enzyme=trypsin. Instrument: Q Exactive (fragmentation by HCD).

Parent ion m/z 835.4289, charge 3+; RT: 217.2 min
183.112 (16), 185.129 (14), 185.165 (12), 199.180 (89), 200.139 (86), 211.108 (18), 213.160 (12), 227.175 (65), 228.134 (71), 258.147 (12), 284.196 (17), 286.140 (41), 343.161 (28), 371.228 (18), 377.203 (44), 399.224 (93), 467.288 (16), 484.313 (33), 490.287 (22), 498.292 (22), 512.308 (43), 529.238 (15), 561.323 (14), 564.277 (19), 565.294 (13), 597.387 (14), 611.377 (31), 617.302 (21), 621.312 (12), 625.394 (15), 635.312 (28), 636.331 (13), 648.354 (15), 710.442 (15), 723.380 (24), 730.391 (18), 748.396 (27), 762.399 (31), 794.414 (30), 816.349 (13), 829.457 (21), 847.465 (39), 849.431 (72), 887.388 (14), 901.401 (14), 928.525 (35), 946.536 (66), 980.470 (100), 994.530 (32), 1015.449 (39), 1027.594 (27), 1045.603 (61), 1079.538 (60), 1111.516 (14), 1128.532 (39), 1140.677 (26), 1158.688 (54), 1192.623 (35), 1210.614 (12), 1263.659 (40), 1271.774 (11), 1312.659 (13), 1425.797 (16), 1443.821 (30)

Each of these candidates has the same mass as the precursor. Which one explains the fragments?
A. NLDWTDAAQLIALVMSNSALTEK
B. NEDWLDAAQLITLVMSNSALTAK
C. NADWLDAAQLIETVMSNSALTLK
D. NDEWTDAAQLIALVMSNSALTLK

Answer: A, NLDWTDAAQLIALVMSNSALTEK.

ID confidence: 0.99
Peak annotations:
  980.470 y9
  200.139 a2
  849.431 y8
  228.134 b2
  1079.538 y10
  377.203 y3
  1263.659 y12
  1015.449 b9
  1128.532 b10
  1192.623 y11
  762.399 y7
  343.161 b3
  490.287 y4
  211.108 b2-NH3
  284.196 internal ALV
  648.354 y6
  529.238 b4
  561.323 y5
  887.388 b8
  816.349 b7
  1312.659 b12
  258.147 y2-H2O